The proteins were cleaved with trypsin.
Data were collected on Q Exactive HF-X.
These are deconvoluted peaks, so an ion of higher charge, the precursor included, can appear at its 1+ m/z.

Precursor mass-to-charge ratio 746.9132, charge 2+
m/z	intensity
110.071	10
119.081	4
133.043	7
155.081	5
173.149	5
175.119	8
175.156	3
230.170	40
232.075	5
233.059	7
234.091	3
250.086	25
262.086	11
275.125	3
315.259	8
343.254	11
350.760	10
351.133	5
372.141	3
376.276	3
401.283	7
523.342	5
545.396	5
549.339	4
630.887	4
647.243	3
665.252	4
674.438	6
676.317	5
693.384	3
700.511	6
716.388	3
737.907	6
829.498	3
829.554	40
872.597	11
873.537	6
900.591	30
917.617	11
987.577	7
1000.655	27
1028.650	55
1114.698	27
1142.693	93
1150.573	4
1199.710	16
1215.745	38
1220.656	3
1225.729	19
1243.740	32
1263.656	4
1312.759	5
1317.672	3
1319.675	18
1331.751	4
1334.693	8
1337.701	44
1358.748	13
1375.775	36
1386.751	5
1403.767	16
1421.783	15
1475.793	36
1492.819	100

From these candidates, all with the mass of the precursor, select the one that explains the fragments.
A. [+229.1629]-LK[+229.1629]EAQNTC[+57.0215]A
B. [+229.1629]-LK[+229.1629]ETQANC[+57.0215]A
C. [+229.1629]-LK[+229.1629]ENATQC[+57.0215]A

A - [+229.1629]-LK[+229.1629]EAQNTC[+57.0215]A.

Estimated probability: 0.99
Assigned peaks:
133.043: imm. C(cam)
230.170: tag ion
232.075: y2-18
250.086: y2
315.259: a1
343.254: b1
351.133: y3
647.243: y6-17
693.384: b8-18(2+)
700.511: b2
737.907: parent-18(2+)
829.554: b3
872.597: a4
900.591: b4
1000.655: a5
1028.650: b5
1114.698: a6
1142.693: b6
1150.573: y8
1215.745: a7
1225.729: b7-18
1243.740: b7
1375.775: a8
1386.751: b8-17
1403.767: b8
1492.819: parent